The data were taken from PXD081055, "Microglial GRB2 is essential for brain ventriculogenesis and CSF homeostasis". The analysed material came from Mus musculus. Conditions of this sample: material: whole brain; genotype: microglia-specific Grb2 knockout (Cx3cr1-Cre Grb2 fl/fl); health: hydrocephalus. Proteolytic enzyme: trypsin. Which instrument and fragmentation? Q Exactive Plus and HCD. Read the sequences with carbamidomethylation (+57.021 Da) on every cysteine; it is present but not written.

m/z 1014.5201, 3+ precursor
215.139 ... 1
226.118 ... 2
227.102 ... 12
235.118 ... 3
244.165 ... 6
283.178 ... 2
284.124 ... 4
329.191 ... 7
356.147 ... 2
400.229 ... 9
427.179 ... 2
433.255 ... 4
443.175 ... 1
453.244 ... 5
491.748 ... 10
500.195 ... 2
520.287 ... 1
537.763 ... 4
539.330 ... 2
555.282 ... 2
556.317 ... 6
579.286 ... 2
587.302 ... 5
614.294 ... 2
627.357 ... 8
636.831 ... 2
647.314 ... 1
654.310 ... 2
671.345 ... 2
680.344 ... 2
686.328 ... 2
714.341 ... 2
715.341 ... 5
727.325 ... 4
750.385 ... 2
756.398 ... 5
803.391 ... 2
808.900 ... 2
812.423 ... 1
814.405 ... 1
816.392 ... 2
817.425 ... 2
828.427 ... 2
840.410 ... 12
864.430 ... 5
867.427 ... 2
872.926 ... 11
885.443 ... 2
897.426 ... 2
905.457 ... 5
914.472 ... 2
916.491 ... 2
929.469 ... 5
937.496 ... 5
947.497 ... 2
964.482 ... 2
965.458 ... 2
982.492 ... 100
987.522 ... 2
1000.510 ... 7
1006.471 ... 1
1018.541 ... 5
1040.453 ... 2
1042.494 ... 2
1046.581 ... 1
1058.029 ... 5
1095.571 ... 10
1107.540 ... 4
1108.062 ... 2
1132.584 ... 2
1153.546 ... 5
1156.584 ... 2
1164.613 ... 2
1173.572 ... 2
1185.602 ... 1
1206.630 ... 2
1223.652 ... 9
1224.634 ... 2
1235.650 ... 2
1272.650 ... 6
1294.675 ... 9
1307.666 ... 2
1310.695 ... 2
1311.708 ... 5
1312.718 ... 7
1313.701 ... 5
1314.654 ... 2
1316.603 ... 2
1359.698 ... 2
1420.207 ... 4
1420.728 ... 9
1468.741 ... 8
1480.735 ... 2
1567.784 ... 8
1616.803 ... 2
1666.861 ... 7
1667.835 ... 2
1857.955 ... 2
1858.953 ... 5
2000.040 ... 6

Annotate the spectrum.
int(APG)	226.118
int(PE)	227.102
int(PH)	235.118
int(PEG)	284.124
y3	329.191
int(PEE)	356.147
y4	400.229
int(PEEA)	427.179
int(PHVV)	433.255
y10^2+	491.748
int(PEGSE)	500.195
int(PHVVS)	520.287
y6	556.317
y7	627.357
y8	756.398
y9-H2O	867.427
y9	885.443
y10-H2O	964.482
y10-NH3	965.458
y10	982.492
y19^2+	1000.510
b10	1042.494
y11	1095.571
y12-NH3	1206.630
y12	1223.652
y13	1294.675
y27^2+	1420.207
y14	1480.735
y15	1567.784
y16	1666.861
y19	2000.040

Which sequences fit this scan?
TTPEGSELNIPHVVSWAQIPEEAGVAPGR (prob. 99%)

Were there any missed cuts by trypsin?
No, none.

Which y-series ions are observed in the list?
y3, y4, y6, y7, y8, y9, y10, y11, y12, y13, y14, y15, y16, y19 and y27.